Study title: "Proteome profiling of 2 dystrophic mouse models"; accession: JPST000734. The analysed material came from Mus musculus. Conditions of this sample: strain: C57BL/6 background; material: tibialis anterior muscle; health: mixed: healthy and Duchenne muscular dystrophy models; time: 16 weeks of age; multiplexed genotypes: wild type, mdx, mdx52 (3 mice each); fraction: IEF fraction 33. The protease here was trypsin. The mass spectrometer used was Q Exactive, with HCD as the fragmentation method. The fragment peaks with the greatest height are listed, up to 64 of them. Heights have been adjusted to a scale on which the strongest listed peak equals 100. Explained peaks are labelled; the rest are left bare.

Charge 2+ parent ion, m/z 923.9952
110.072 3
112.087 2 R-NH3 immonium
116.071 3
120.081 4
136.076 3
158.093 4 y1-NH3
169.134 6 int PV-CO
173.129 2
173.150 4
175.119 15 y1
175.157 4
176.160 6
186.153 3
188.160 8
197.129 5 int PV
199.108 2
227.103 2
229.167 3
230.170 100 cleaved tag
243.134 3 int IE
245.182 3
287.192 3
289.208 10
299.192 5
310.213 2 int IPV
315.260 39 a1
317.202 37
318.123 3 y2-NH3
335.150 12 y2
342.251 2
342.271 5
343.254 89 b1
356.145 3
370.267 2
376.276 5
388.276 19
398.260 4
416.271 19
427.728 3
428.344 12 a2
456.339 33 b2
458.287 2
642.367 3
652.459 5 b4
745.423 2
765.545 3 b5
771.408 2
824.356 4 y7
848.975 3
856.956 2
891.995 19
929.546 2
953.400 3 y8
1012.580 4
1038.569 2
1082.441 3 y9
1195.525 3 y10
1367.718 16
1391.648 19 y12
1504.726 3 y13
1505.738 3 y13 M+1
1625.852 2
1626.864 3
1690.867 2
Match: [+229.1629]-LIPVIEETTSAEC[+57.0215]R 0.99
Calculated mass: 1845.9709 Da
Explained intensity: 62%
Bonds covered: 8 of 13
Source protein: Ras GTPase-activating protein 4 (Rasa4, Q6PFQ7)
Neutral mass: 1845.976 Da